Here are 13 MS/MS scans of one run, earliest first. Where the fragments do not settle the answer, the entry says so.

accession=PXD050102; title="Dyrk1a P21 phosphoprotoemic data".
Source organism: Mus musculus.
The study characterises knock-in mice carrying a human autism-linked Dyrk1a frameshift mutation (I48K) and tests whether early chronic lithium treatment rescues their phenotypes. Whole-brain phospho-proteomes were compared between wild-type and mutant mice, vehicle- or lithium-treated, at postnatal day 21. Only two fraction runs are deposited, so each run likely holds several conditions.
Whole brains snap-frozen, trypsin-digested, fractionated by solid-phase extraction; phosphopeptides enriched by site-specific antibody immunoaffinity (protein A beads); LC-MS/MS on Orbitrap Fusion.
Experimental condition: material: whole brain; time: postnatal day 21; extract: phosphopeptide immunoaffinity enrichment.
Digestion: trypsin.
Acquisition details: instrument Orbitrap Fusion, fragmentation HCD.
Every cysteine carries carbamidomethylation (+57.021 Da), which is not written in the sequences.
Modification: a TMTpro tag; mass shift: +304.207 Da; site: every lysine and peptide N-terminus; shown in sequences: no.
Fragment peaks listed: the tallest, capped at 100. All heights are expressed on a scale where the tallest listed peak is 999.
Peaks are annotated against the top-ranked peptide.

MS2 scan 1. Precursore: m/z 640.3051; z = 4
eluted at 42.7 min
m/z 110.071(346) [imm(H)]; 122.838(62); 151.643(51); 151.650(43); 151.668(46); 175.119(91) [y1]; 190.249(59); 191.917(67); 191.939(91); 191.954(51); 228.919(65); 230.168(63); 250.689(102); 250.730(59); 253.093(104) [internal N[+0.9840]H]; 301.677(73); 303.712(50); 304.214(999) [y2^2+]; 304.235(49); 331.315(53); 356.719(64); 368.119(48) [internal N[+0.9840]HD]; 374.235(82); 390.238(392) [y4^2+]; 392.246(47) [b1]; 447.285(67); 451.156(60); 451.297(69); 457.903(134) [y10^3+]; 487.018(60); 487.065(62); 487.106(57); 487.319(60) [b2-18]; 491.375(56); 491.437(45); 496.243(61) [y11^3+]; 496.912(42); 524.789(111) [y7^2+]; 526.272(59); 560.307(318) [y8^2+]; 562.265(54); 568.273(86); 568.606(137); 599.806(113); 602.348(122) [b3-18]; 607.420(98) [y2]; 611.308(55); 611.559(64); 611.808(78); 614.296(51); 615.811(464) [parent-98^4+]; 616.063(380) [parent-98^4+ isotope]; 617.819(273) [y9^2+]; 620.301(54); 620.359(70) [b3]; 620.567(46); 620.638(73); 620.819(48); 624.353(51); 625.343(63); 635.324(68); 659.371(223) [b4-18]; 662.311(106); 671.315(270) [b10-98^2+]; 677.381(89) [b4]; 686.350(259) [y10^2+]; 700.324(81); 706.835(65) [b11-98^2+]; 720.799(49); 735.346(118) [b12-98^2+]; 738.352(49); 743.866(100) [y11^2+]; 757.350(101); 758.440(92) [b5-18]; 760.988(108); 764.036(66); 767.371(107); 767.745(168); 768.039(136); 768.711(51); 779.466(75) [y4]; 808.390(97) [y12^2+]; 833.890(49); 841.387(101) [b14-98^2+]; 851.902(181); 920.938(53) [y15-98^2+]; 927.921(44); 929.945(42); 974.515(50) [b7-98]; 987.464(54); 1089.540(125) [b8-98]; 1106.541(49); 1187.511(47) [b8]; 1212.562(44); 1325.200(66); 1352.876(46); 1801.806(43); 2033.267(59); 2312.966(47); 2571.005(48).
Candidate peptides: {"SLDGVS[+79.9663]EN[+0.9840]HDAGPDGDKR": 0.90}
Error: -1.2 ppm
Taxon: Mus musculus

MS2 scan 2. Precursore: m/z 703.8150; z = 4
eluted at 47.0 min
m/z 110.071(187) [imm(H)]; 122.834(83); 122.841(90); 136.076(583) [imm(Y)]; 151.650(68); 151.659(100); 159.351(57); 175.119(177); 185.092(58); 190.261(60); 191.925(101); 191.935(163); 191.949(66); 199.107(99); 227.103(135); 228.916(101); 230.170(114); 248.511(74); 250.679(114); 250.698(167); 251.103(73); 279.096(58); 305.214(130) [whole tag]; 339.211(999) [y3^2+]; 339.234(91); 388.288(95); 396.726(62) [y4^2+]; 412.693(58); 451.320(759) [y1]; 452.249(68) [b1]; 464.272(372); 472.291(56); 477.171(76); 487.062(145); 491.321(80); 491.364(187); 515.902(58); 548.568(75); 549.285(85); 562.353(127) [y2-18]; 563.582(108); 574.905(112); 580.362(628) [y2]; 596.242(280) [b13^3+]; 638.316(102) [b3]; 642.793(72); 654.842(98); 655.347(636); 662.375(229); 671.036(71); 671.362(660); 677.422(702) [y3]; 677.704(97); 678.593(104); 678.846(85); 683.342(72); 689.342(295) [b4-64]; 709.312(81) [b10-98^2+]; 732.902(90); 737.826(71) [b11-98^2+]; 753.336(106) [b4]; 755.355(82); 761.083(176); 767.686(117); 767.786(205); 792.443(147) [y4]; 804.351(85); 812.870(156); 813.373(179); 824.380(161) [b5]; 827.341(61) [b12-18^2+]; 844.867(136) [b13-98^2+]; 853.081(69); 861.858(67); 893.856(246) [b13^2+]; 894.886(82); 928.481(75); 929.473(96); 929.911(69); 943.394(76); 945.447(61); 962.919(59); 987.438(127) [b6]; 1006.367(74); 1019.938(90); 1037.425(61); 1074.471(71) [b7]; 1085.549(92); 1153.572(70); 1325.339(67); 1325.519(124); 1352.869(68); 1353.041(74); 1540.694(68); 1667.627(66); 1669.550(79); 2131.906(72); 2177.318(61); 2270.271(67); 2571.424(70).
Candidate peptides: {"M[+15.9949]ADDAYSHHS[+79.9663]GVDYADPEK": 0.90, "M[+15.9949]ADDAYS[+79.9663]HHSGVDYADPEK": 0.05}
The doubt is over which residue is modified.
Error: -1.3 ppm
Peptide ends: one end was not made by the enzyme

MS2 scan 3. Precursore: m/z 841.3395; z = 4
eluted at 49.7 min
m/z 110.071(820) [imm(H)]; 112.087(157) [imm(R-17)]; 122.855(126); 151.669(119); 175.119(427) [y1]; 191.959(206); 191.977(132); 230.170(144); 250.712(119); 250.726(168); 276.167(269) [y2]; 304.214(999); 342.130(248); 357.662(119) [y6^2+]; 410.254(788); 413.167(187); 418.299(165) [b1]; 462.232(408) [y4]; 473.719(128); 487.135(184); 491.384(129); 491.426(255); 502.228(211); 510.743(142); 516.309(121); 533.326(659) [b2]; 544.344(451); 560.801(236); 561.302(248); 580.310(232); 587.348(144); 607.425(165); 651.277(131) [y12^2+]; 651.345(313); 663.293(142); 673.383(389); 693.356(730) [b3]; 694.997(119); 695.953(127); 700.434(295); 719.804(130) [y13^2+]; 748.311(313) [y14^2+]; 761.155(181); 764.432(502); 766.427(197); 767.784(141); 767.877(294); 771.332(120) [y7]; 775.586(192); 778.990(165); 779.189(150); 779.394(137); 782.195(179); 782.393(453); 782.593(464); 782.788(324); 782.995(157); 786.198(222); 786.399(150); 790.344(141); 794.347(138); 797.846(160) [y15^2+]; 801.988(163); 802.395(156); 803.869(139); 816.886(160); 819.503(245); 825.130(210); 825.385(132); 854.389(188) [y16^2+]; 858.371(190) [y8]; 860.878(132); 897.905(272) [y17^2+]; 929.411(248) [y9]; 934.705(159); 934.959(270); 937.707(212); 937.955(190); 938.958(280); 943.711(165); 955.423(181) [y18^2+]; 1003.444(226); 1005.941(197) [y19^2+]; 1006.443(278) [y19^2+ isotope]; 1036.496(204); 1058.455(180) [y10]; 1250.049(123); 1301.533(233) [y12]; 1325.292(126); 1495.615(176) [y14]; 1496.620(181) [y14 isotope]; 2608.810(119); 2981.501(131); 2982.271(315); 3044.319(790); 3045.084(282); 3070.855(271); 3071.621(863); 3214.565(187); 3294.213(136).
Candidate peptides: {"LDCCS[+79.9663]DGCTDSLVGHNEEASGHN[+0.9840]GETR": 0.60}

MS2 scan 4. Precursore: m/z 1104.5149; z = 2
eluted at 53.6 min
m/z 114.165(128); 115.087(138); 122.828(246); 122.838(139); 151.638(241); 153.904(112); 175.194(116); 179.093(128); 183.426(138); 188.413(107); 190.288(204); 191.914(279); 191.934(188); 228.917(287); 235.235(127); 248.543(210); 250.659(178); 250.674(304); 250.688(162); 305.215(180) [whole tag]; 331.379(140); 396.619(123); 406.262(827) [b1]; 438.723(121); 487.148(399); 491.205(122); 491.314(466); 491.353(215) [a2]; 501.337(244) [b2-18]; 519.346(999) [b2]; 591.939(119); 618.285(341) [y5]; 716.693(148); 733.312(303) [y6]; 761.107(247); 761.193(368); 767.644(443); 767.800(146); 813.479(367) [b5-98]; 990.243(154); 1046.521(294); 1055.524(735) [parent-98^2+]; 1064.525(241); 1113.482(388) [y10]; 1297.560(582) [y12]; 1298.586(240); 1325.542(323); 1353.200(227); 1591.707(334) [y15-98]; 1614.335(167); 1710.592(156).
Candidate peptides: {"TIPQS[+79.9663]PSPAPDDQEEGR": 0.90}
Error: +3.8 ppm
Taxon: Mus musculus
Peptide ends: one end was not made by the enzyme

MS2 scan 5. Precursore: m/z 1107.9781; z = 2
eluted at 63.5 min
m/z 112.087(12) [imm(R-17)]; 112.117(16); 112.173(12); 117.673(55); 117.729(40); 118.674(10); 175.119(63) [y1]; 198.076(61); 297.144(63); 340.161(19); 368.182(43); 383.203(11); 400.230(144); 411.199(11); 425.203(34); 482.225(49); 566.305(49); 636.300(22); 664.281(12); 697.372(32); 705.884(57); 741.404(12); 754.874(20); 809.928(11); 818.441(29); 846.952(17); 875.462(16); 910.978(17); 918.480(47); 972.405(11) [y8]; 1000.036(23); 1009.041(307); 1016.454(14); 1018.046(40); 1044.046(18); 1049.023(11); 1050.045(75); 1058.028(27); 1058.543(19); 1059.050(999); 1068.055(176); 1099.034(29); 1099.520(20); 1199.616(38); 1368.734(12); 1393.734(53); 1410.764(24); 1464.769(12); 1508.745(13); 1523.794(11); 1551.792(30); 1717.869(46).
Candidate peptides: {"IEREES[+79.9663]DGEYDEFGR": 0.55}

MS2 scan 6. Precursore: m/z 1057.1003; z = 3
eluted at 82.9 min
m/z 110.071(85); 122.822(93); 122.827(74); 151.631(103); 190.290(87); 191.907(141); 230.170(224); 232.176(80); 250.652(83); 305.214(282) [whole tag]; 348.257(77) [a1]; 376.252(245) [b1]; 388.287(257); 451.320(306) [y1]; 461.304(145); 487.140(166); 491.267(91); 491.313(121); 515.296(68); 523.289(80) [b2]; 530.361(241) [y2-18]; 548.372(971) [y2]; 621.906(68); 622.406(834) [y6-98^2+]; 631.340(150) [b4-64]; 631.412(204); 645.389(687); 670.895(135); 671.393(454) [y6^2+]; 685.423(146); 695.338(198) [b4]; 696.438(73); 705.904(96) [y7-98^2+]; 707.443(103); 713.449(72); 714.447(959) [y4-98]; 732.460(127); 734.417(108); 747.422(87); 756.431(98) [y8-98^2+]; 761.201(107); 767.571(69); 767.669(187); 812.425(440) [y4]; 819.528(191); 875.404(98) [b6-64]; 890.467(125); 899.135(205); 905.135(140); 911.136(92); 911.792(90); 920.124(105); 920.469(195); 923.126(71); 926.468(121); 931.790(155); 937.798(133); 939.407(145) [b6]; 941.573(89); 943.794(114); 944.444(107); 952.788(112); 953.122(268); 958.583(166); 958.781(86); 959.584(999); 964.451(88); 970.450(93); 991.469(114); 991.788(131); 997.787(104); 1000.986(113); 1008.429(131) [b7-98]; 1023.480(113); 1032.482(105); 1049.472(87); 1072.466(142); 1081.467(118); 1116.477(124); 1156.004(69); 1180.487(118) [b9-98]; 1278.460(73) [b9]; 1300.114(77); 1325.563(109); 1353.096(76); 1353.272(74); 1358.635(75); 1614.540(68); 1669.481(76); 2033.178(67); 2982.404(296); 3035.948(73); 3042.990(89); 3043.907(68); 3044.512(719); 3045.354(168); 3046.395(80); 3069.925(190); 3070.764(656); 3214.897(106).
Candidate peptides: {"AM[+15.9949]GDEDS[+79.9663]GDS[+79.9663]DTS[+79.9663]PKPS[+79.9663]PK": 0.95}
Error: -2.5 ppm
Taxon: Mus musculus

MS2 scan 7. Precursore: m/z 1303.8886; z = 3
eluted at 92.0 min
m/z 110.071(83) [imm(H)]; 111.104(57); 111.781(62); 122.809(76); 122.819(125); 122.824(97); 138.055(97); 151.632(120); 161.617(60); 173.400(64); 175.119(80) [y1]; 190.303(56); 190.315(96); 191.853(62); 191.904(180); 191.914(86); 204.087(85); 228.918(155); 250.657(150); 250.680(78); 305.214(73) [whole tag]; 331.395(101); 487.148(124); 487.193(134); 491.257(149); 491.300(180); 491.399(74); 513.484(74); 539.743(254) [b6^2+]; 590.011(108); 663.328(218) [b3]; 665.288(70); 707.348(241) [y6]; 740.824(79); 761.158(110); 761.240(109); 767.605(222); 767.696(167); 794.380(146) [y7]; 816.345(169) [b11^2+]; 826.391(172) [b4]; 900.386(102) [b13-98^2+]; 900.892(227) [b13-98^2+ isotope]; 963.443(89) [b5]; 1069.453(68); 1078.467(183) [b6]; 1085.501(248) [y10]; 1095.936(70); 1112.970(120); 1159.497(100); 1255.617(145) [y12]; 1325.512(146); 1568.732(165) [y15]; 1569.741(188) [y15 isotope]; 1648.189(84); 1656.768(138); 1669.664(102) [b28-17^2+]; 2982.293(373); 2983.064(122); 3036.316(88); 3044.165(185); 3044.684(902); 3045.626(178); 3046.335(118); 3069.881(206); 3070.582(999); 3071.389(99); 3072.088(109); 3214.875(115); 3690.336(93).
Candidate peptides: {"NEDYHDYSSTDVS[+79.9663]PEESPSEGLGSFSPGSYQR with an M+2 precursor": 0.75, "NEDYHDYSSTDVSPEES[+79.9663]PSEGLGSFSPGSYQR with an M+2 precursor": 0.10}
The doubt is over which residue is modified.
Taxon: Mus musculus

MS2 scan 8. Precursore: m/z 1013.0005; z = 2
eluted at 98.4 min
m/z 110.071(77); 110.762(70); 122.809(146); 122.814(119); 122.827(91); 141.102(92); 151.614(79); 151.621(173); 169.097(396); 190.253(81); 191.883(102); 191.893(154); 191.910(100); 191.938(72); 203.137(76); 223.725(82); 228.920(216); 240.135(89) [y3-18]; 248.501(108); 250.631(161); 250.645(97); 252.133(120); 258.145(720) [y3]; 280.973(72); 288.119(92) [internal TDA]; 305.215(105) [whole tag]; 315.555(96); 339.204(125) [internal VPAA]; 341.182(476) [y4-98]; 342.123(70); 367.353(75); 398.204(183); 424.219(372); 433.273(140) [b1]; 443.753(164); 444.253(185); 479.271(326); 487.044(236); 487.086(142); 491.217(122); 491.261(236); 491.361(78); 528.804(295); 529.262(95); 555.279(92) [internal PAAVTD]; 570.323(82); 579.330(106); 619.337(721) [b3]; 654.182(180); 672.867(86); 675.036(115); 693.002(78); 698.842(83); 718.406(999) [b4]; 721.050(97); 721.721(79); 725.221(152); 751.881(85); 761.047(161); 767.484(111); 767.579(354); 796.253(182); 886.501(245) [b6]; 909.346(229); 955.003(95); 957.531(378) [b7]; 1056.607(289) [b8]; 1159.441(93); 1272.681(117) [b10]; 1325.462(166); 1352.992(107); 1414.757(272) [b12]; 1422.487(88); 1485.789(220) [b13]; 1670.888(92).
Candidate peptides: {"QADVPAAVTDAAATT[+79.9663]PAA": 0.98}
Error: +3.8 ppm
Taxon: Mus musculus
Peptide ends: one end was not made by the enzyme

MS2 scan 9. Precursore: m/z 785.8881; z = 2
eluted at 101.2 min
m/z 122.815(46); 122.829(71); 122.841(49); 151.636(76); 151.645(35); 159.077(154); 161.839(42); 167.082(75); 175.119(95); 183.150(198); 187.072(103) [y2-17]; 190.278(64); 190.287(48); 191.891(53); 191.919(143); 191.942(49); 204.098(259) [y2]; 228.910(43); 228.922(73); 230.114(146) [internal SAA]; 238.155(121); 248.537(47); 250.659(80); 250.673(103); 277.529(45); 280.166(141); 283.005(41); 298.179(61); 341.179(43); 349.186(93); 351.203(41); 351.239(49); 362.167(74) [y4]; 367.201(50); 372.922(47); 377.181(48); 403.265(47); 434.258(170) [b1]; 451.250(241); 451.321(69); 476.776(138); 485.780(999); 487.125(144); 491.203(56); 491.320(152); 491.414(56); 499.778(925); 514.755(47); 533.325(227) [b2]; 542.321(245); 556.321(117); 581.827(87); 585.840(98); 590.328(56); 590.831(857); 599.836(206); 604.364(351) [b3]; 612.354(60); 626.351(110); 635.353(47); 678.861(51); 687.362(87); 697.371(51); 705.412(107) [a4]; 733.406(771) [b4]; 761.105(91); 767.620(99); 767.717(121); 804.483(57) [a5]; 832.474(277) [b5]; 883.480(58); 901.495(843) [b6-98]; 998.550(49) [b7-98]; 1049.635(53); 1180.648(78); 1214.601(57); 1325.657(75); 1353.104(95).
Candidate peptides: {"EVAEVS[+79.9663]PLSAAN": 0.99}
Error: +0.3 ppm
Taxon: Mus musculus
Peptide ends: one end was not made by the enzyme

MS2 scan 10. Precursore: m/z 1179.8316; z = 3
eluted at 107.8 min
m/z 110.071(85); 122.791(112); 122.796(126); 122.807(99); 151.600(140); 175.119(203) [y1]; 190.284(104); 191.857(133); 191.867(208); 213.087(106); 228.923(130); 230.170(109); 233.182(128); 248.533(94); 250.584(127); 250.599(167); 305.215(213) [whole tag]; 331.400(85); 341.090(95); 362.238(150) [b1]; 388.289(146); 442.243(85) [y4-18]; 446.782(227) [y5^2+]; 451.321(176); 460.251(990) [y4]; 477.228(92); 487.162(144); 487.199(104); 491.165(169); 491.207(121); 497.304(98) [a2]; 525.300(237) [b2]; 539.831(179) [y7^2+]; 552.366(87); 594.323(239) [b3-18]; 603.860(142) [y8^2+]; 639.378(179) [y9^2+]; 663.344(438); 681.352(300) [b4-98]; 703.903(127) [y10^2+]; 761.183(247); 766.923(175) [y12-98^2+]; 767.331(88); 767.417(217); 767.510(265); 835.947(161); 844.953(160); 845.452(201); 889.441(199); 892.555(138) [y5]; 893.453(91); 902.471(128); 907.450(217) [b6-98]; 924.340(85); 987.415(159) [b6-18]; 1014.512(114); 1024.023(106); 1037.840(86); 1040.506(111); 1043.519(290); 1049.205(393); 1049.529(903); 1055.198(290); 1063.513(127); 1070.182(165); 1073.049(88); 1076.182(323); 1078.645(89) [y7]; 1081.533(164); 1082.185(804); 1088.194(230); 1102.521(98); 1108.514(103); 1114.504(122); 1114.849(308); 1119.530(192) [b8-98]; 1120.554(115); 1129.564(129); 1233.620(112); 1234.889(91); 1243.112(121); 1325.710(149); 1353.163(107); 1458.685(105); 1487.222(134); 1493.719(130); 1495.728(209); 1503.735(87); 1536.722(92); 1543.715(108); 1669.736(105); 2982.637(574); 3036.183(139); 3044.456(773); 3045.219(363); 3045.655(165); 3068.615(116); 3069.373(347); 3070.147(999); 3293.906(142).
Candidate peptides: {"GYSS[+79.9663]PEPDIQDS[+79.9663]S[+79.9663]GS[+79.9663]EAQSVKPSTR": 0.55, "GYS[+79.9663]SPEPDIQDS[+79.9663]S[+79.9663]GS[+79.9663]EAQSVKPSTR": 0.40}
The doubt is over which residue is modified.
Taxon: Mus musculus

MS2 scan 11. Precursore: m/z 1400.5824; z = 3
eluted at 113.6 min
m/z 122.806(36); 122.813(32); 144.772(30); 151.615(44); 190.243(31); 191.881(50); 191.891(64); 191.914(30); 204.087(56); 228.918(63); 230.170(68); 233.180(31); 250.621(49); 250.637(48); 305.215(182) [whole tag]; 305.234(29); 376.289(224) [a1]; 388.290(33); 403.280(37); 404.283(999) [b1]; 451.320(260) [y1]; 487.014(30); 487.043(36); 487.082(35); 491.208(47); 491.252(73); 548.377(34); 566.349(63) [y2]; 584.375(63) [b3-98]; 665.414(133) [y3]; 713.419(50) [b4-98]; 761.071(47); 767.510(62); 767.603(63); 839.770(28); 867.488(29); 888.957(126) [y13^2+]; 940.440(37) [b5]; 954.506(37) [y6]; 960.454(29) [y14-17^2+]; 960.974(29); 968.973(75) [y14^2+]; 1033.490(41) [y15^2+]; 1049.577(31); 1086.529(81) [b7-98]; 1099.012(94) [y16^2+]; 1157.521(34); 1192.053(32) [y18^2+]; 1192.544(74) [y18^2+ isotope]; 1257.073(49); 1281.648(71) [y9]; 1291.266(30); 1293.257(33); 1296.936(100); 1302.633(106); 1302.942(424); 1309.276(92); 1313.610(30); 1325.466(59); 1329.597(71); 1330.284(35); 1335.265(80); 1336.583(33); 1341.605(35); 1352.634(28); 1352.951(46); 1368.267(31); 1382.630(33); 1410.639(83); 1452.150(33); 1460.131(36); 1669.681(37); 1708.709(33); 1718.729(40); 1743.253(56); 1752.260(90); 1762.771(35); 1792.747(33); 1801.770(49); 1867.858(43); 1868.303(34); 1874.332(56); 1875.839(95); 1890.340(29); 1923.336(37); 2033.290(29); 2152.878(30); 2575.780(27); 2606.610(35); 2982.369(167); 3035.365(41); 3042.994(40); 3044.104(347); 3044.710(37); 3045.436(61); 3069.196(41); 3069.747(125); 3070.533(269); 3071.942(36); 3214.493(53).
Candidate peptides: {"VPT[+79.9663]EEEDGS[+79.9663]S[+79.9663]LEADMECPNQRPTESSDVDK": 0.98}
Error: +2.0 ppm
Taxon: Mus musculus

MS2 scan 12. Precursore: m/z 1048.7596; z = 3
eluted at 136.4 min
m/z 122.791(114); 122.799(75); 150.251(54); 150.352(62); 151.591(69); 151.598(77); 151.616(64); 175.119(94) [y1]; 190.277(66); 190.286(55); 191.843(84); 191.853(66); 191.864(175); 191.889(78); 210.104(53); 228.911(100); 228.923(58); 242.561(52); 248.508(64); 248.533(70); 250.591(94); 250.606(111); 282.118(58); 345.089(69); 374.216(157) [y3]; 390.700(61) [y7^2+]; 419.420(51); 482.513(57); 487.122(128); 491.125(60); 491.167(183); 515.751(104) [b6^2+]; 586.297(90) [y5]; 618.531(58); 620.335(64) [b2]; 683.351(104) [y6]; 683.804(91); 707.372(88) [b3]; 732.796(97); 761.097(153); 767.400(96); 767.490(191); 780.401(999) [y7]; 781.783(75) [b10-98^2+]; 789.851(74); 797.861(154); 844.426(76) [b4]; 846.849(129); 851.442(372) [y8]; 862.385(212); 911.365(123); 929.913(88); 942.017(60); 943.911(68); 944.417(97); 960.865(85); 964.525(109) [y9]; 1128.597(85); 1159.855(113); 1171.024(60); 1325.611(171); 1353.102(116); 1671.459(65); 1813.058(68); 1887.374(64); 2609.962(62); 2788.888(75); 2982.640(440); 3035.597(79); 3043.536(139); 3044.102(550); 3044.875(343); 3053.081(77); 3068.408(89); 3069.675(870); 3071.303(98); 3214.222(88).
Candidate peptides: {"WESHGES[+79.9663]S[+79.9663]S[+79.9663]ELDEYLAPPPDAQR": 0.85}
Error: +1.4 ppm
Taxon: Mus musculus

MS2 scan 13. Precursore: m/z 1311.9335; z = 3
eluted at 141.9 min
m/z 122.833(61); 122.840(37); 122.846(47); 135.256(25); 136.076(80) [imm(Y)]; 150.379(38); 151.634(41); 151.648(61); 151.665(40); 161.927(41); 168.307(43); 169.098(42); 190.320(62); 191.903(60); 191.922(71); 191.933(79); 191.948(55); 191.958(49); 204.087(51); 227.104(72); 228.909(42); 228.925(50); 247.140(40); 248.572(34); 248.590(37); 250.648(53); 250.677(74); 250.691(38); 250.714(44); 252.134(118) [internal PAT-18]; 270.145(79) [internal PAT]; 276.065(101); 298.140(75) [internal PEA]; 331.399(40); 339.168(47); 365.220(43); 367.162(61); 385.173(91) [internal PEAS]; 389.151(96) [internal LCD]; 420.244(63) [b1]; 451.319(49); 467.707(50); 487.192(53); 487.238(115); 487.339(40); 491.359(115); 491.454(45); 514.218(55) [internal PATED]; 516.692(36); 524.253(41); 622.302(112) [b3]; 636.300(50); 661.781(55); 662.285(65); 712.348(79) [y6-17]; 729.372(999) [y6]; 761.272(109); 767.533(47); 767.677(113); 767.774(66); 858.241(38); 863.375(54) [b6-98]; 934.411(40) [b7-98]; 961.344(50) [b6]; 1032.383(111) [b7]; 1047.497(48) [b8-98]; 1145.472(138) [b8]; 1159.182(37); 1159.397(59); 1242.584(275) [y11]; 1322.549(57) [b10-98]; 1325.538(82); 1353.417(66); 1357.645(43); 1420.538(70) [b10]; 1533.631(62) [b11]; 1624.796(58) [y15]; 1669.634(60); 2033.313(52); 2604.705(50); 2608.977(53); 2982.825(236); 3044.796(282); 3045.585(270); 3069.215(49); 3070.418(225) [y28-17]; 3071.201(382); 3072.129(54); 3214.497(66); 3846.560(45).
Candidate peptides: {"DSDS[+79.9663]GDALCDLYVEPEASPATLPATEDPPCLSR with an M+1 precursor": 0.85}
Taxon: Mus musculus